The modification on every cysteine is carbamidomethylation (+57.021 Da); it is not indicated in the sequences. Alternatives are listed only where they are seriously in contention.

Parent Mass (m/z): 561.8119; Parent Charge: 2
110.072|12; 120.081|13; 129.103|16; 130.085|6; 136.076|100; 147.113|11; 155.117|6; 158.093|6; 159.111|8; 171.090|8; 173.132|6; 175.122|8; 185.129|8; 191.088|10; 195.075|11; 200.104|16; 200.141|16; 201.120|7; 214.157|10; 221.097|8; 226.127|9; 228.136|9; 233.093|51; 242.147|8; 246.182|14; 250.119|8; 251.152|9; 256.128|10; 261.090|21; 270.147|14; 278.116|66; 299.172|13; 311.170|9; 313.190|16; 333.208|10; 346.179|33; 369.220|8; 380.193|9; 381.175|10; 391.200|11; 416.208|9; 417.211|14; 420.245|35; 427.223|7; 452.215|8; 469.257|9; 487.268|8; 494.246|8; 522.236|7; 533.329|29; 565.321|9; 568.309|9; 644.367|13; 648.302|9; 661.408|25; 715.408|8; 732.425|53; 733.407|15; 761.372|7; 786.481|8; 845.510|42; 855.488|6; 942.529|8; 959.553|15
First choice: YNLAQLSSVK, 99%
Theoretical neutral mass: 1121.6081 Da; Mass error: +1.0 ppm; Protein match: Retinoic acid receptor responder 1 (RARRES1, U3KM66); Species: Oryctolagus cuniculus; Observed mass: 1121.609 Da
Peaks accounted for: {"y1": 147.113, "y2": 246.182, "y4": 420.245, "y5": 533.329, "y7": 732.425, "y8": 845.510, "y9": 959.553, "b2": 278.116, "b3": 391.200, "y1-H2O": 129.103, "y1-NH3": 130.085, "y6-NH3": 644.367, "y7-NH3": 715.408, "y9-NH3": 942.529, "b2-NH3": 261.090, "a2": 250.119, "internal LA": 185.129, "internal AQ": 200.104, "internal NL-CO": 200.141, "internal NL": 228.136, "internal NLA": 299.172, "internal LAQ": 313.190, "imm(Y)": 136.076}

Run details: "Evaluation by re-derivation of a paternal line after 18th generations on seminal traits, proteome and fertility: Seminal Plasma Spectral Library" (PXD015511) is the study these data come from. The analysed material came from Oryctolagus cuniculus. The protein sample was treated with trypsin for digestion. Note that the instrument was TripleTOF 5600.